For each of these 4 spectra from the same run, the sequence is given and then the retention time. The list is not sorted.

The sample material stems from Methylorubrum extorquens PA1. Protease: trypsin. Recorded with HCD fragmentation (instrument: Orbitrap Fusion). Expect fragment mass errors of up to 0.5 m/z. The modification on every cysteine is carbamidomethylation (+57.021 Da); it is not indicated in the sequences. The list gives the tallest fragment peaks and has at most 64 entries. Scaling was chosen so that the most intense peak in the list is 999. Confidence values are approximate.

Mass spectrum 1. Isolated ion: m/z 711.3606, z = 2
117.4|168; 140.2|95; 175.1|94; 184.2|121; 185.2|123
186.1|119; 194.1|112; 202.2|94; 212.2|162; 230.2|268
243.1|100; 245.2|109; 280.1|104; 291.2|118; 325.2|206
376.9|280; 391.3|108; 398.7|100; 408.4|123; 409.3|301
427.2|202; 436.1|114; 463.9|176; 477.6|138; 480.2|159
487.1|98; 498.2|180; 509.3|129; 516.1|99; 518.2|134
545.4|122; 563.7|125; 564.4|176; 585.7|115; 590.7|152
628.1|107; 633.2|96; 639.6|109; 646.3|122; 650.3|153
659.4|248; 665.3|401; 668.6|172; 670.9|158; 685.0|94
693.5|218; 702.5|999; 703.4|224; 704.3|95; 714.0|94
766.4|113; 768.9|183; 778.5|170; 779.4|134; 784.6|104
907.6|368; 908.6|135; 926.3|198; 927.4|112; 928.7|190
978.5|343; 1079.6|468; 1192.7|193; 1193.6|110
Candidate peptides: {"QTLTAEITSADGSK": "very strong, 99%"}
Assigned peaks: 291.2 y3 +GSK, 564.4 y6 +SAD, 665.3 y7 +T, 778.5 y8 +I, 907.6 y9 +E, 978.5 y10 +A, 1079.6 y11 +T, 1192.7 y12 +L, 230.2 b2 +QT, 212.2 b2-H2O, 325.2 b3-H2O, 427.2 b4-NH3, 928.7 b9-NH3, 202.2 a2, 702.5 prec-H2O++, 908.6 y9 13C, 1193.6 y12 13C
Eluted at 42.5 min

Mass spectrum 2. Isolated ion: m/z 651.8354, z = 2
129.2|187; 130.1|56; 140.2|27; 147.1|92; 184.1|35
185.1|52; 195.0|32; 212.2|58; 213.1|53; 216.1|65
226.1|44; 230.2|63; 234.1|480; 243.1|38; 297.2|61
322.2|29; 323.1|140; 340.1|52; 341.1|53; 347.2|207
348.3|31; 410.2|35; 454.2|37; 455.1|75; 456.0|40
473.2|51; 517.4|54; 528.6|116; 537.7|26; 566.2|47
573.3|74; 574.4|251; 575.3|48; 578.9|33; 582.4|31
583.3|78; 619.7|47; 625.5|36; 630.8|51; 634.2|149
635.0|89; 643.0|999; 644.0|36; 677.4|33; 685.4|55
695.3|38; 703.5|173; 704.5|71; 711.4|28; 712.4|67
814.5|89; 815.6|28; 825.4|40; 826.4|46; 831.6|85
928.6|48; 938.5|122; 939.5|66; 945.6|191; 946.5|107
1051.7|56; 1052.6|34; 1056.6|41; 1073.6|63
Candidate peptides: {"QTQNQEGGIISK": "very strong, 99%"}
Assigned peaks: 147.1 y1 +K, 234.1 y2 +S, 347.2 y3 +I, 517.4 y5 +GI, 574.4 y6 +G, 703.5 y7 +E, 831.6 y8 +Q, 945.6 y9 +N, 1073.6 y10 +Q, 230.2 b2 +QT, 129.2 y1-H2O, 216.1 y2-H2O, 685.4 y7-H2O, 1056.6 y10-NH3, 212.2 b2-H2O, 340.1 b3-H2O, 341.1 b3-NH3, 454.2 b4-H2O, 455.1 b4-NH3, 582.4 b5-H2O, 583.3 b5-NH3, 711.4 b6-H2O, 712.4 b6-NH3, 825.4 b8-H2O, 826.4 b8-NH3, 938.5 b9-H2O, 643.0 prec-H2O++, 575.3 y6 13C, 704.5 y7 13C, 946.5 y9 13C
Eluted at 19.1 min

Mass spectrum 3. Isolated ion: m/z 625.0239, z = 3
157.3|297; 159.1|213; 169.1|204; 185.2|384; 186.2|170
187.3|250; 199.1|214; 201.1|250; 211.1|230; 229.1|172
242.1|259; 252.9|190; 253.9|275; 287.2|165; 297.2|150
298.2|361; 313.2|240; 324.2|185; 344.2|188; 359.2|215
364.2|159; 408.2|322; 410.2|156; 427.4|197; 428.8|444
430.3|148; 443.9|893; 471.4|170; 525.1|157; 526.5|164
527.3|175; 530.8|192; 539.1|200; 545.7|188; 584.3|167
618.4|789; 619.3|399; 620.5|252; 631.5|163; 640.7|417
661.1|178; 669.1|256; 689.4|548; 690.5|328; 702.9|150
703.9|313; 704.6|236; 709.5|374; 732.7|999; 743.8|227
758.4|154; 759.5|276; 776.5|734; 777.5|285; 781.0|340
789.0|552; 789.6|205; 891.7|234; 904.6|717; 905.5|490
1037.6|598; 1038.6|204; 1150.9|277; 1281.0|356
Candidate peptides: {"VSQPLIFAIQSASTAALR": "very strong, 99%"}
Assigned peaks: 359.2 y3 +ALR, 430.3 y4 +A, 618.4 y6 +ST, 689.4 y7 +A, 776.5 y8 +S, 904.6 y9 +Q, 187.3 b2 +VS, 759.5 y8-NH3, 169.1 b2-H2O, 297.2 b3-H2O, 298.2 b3-NH3, 159.1 a2, 287.2 a3, 758.4 b15++ or y8-H2O, 777.5 y8 13C, 905.5 y9 13C
Eluted at 92.2 min

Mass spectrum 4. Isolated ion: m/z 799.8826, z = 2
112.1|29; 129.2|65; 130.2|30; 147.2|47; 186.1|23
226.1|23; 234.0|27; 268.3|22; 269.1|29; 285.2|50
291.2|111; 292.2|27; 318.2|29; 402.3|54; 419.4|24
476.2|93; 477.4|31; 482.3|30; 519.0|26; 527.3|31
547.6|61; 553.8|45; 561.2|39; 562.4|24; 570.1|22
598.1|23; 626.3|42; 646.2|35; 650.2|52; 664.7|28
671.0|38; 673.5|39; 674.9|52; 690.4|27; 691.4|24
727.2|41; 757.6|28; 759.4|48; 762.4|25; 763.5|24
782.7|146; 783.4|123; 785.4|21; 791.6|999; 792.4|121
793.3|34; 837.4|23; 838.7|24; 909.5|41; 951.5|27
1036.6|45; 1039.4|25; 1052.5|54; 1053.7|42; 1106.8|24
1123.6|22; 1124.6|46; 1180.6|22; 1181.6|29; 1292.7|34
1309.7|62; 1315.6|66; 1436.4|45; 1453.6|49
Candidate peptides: {"QRFEEFNTAGQGSK": "very strong, 99%"}
Assigned peaks: 147.2 y1 +K, 291.2 y3 +GS, 419.4 y4 +Q, 476.2 y5 +G, 762.4 y8 +NTA, 909.5 y9 +F, 285.2 b2 +QR, 561.2 b4 +FE, 690.4 b5 +E, 837.4 b6 +F, 951.5 b7 +N, 1052.5 b8 +T, 1123.6 b9 +A, 1180.6 b10 +G, 129.2 y1-H2O, 402.3 y4-NH3, 1453.6 y13-NH3, 268.3 b2-NH3, 477.4 y5 13C, 1053.7 b8 13C
Eluted at 26.4 min